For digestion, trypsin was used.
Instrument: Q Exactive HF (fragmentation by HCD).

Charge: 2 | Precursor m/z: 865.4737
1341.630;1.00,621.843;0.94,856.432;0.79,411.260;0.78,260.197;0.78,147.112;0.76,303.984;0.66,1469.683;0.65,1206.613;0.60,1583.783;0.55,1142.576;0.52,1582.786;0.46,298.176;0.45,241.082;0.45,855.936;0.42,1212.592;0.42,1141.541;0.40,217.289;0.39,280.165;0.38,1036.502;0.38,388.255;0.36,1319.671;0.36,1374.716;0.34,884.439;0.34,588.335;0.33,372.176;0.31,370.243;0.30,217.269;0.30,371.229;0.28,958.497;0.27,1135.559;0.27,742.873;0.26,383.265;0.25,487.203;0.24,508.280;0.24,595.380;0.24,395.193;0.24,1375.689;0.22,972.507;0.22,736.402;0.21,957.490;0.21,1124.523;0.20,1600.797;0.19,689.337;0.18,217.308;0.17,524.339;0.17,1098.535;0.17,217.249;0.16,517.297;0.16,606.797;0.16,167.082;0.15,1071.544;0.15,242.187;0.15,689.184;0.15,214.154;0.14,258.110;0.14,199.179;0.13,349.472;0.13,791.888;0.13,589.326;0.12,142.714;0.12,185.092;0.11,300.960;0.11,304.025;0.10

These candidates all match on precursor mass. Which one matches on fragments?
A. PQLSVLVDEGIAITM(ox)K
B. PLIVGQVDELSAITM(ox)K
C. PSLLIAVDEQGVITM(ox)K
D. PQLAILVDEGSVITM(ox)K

C
In terms of matched b and y ions, the counts are 3 for A, 3 for B, 12 for C and 3 for D.

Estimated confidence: 99%
Fragment assignments: 411.260 b4, 147.112 y1, 1206.613 y11, 298.176 b3, 280.165 b3-H2O, 1036.502 y9, 1319.671 y12, 371.229 internal GVIT, 1135.559 y10, 383.265 a4, 508.280 y4, 595.380 b6, 395.193 y3, 524.339 b5, 167.082 b2-H2O, 185.092 b2